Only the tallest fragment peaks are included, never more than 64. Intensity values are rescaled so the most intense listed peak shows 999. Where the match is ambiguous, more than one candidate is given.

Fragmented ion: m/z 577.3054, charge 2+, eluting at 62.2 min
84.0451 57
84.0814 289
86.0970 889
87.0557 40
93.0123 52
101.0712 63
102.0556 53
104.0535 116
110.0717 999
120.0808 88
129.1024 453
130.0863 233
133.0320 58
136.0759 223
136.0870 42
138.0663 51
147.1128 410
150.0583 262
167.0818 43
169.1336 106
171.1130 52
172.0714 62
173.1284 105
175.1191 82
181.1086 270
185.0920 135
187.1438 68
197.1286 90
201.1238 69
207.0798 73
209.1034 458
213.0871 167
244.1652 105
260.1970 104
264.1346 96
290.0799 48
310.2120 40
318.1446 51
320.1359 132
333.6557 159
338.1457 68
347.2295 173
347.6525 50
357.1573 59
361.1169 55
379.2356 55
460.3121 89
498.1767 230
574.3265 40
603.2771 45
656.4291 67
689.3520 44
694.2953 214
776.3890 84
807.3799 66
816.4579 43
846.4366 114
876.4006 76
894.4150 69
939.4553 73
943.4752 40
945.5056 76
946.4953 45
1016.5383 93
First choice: HAEC(cam)PVISIK [99%]
Modified residues: carbamidomethylation on C4 | Calculated monoisotopic mass: 1152.5961 Da | Explained intensity: 70% | Bonds covered: 8 of 9 | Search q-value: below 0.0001 | Precursor neutral mass: 1152.596 Da | Order not shown by the fragments: P5-V6
Interpreted peaks: y1 (147.1128), y2 (260.1970), y3 (347.2295), y4 (460.3121), y6 (656.4291), y7 (816.4579), y8 (945.5056), y9 (1016.5383), b2 (209.1034), b3 (338.1457), b4 (498.1767), b6 (694.2953), b6(2+) (347.6525), b7 (807.3799), b8 (894.4150), y1-18 (129.1024), y1-17 (130.0863), b3-18 (320.1359), b8-18 (876.4006), a2 (181.1086), PV-28 internal (169.1336), IS-28 internal (173.1284), PV internal (197.1286), IS internal (201.1238), EC(cam) internal (290.0799), PVI internal (310.2120), C(cam)PV internal (357.1573), AEC(cam) internal (361.1169), E-18 immonium (84.0451), K-17 immonium (84.0814), L/I immonium (86.0970), E immonium (102.0556), H immonium (110.0717)

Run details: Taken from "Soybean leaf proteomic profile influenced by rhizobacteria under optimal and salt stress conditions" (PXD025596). Sample species: Glycine max. Conditions of this sample: material: leaf; setting: growth chamber, vermiculite; time: 28 days after planting. Enzyme used for proteolysis: trypsin. The instrument in this experiment was Q Exactive HF.